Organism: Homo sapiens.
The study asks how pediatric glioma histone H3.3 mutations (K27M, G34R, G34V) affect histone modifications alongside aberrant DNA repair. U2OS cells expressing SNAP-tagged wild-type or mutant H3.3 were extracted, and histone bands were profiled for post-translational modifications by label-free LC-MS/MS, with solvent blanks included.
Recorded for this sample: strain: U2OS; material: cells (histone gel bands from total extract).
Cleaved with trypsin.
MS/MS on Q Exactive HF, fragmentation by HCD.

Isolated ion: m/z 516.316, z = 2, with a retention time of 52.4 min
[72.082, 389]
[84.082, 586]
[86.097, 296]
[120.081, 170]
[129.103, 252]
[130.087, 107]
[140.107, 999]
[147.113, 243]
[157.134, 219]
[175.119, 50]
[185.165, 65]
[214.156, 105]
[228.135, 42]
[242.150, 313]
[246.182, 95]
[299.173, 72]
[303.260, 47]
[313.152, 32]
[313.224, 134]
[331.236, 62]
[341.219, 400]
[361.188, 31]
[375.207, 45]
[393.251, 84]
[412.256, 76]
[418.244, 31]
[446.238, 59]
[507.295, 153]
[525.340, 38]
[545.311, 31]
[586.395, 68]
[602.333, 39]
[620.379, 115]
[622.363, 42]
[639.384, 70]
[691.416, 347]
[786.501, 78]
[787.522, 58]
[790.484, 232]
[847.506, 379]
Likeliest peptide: K[Propionyl]GVAINFVK, probability 0.85; alternatively [Propionyl]-KGVAINFVK, probability 0.05
The peaks do not settle the modification site.
Bonds covered: 8 of 8
Taxon: Homo sapiens
Observed mass: 1030.617 Da
Stretches of unproven order: none
Peak identities, taking the likeliest candidate: 84.082 -> imm(K-NH3); 341.219 -> b3; 72.082 -> imm(V); 847.506 -> y8; 691.416 -> y6; 242.150 -> b2; 86.097 -> imm(L/I); 129.103 -> y1-H2O; 147.113 -> y1; 790.484 -> y7; 157.134 -> a1; 120.081 -> imm(F); 507.295 -> y4; 313.224 -> a3; 620.379 -> y5; 130.087 -> y1-NH3; 214.156 -> a2; 246.182 -> y2; 393.251 -> y3; 412.256 -> b4; 299.173 -> int. AIN; 639.384 -> b6; 446.238 -> int. AINF; 375.207 -> int. INF; 228.135 -> int. IN; 622.363 -> b6-NH3; 525.340 -> b5; 361.188 -> int. NFV